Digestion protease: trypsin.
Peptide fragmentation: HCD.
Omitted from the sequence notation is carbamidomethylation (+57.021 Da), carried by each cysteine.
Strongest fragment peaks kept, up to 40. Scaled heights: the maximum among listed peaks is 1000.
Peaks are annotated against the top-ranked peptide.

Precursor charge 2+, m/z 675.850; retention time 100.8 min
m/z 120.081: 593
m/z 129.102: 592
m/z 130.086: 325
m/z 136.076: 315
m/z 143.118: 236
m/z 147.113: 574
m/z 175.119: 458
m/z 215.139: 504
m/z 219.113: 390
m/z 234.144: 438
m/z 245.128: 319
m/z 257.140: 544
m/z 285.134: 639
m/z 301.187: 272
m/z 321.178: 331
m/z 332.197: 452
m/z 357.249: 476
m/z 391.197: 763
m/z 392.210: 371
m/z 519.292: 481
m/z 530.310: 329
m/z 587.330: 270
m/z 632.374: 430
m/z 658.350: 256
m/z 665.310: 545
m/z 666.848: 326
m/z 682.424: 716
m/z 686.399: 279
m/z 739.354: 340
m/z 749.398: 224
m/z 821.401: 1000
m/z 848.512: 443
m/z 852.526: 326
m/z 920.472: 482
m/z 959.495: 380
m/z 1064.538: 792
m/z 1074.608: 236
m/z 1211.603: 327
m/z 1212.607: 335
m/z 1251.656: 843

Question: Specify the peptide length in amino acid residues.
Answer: 14 residues long.

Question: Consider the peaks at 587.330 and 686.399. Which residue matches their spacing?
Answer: The difference is 99.069, which corresponds to valine (V), residue mass 99.068.

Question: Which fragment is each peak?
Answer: 147.113 y1 | 234.144 y2 | 321.178 y3 | 392.210 y4 | 665.310 y7 | 821.401 y9 | 920.472 y10 | 1251.656 y13 | 587.330 b6 | 686.399 b7 | 959.495 b10 | 129.102 y1-H2O | 130.086 y1-NH3 | 219.113 a2 | 666.848 prec-H2O^2 | 332.197 int FAL | 120.081 imm(F)

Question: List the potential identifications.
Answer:
  (+42.01)-GFALVGVGSEASSK, probability 0.90

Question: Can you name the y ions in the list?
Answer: y1, y2, y3, y4, y7, y9, y10 and y13.

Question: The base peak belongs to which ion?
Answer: m/z 821.401 is due to y9, that is, the last 9 residues (GVGSEASSK), charge 1+.

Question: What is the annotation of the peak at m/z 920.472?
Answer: m/z 920.472 is y10: the last 10 residues (VGVGSEASSK), charge 1+.